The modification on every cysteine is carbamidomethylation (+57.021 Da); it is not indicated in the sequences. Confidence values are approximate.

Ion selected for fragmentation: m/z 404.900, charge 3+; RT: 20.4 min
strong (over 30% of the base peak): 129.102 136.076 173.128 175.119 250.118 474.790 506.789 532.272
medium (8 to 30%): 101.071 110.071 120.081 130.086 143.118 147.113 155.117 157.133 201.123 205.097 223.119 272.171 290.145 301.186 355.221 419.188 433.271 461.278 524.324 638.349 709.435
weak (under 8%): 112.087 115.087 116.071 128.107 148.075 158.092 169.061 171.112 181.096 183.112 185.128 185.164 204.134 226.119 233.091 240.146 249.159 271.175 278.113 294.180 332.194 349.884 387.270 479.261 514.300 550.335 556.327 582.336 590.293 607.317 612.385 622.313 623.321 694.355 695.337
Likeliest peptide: TVM[+15.9949]RPPQVLR
Estimated confidence: very strong, 99%
Modified residues: oxidation on M3 | Theoretical neutral mass: 1211.6809 Da | Intensity explained: 43% | Cleavages seen: 7 of 9 | Order taken from the database: P6-Q7, V8-L9
Matched peaks: 101.071 = immonium Q; 112.087 = immonium R-NH3; 158.092 = y1-NH3; 173.128 = a2; 175.119 = y1; 183.112 = b2-H2O; 201.123 = b2; 271.175 = y2-NH3; 355.221 = y6^2+; 387.270 = y3; 433.271 = y7^2+; 474.790 = y8-CH4SO^2+; 506.789 = y8^2+; 524.324 = y9-CH4SO^2+; 556.327 = y9^2+; 612.385 = y5; 709.435 = y6

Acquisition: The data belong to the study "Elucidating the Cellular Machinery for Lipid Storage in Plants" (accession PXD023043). Sample origin: Nicotiana benthamiana. The sample: material: leaf GFP affinity capture eluate; extract: GFP-Trap pull-down, in-gel trypsin digest. enzyme=trypsin. Spectra were acquired on Q Exactive.